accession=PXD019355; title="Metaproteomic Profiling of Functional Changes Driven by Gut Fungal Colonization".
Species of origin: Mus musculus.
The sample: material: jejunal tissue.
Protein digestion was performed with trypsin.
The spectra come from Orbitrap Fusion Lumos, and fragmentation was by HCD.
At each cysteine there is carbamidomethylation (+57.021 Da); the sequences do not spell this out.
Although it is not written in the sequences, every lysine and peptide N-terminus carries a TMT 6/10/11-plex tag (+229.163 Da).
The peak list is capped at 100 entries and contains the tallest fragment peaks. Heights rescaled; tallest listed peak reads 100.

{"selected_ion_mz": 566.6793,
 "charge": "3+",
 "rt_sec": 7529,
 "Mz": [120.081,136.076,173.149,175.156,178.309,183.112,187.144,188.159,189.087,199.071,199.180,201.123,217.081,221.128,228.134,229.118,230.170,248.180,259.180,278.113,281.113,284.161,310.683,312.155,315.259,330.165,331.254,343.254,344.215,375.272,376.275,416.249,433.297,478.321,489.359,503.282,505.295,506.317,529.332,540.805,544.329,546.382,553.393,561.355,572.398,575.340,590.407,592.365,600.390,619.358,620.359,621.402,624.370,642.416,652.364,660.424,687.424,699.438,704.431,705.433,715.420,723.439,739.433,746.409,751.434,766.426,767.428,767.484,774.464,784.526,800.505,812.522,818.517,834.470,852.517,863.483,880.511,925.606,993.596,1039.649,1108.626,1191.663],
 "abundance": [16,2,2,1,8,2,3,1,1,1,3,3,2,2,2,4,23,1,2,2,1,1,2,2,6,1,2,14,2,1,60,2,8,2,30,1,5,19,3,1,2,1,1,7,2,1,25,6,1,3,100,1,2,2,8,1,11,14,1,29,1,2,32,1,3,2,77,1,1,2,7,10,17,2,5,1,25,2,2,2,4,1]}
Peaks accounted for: 376.275 [y(1)], 489.359 [y(2)], 590.407 [y(3)], 705.433 [y(4)], 818.517 [y(5)], 343.254 [b(1)], 506.317 [b(2)], 620.359 [b(3)], 767.428 [b(4)], 880.511 [b(5)], 993.596 [b(6)], 1108.626 [b(7)], 572.398 [y(3)-H2O], 687.424 [y(4)-H2O], 344.215 [y(4)-H2O^2], 800.505 [y(5)-H2O], 863.483 [b(5)-NH3], 1191.663 [b(8)-H2O], 315.259 [a(1)], 478.321 [a(2)], 592.365 [a(3)], 739.433 [a(4)], 852.517 [a(5)], 189.087 [DT-CO internal], 199.071 [DT-H2O internal], 201.123 [LD-CO internal], 217.081 [DT internal], 229.118 [LD internal], 278.113 [YN internal], 312.155 [LDT-H2O internal], 330.165 [LDT internal], 120.081 [imm F], 136.076 [imm Y], 230.170 [whole tag]
Likeliest peptide: IYNFLLDTLK 99%
Modified residues: only the fixed ones | Molecular formula: C76[13C]8H134N14[15N]2O20 | Theoretical neutral mass: 1697.0169 Da | Precursor error: -0.5 ppm | Intensity explained: 80% | Cleavages seen: 9 of 9 | Source protein: Bifunctional epoxide hydrolase 2 (Ephx2, P34914) | Protein positions: 165-174 | Taxon: Mus musculus